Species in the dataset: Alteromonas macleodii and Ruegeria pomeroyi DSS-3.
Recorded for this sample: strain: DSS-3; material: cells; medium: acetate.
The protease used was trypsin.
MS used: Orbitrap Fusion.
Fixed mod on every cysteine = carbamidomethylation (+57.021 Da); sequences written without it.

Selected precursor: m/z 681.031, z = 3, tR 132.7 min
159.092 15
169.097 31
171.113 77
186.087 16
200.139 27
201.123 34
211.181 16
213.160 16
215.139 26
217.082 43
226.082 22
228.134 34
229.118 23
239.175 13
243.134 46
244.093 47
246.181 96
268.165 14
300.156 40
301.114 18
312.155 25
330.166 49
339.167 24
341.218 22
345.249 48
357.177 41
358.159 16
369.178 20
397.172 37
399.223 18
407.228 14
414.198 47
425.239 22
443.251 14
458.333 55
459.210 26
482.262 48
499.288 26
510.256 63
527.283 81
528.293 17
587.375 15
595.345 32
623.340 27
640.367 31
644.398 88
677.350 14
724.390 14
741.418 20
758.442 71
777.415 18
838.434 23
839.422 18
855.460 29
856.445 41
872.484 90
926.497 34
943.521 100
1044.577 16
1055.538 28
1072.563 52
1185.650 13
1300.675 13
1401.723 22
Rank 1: GLENLITDLEANNGELVVK, 0.99
Modifications: none
Formula: C88H149N23O32
Intensity explained: 87%
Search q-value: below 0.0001
From protein: Poly(3-hydroxyalkanoate) polymerase (phaC, Q5LTW8)
Protein positions: 193-211
Organism: Ruegeria pomeroyi
Fragment ions: b2 171.11, int. AN 186.09, int. NL-CO 200.14, int. DL-CO 201.12, int. LV 213.16, int. IT 215.14, int. TD 217.08, int. EN-H2O 226.08, int. NL 228.13, int. DL 229.12, int. LE 243.13, int. EN 244.09, y2 246.18, b3 300.16, int. NGE 301.11, int. ITD-H2O 312.16, int. ITD 330.17, int. LEN-H2O 339.17, int. NLI 341.22, y3 345.25, int. LEN 357.18, int. DLE 358.16, b4-NH3 397.17, int. GELV 399.22, b4 414.20, int. LITD 443.25, y4 458.33, int. TDLE 459.21, a5 499.29, b5-NH3 510.26, b5 527.28, y5 587.38, b6-NH3 623.34, b6 640.37, y6 644.40, b7-NH3 724.39, b7 741.42, y7 758.44, b8-H2O 838.43, b8-NH3 839.42, y8-NH3 855.46, b8 856.45, y8 872.48, y9-NH3 926.50, y9 943.52, y10-NH3 1055.54, y10 1072.56, y11 1185.65, y12 1300.68, y13 1401.72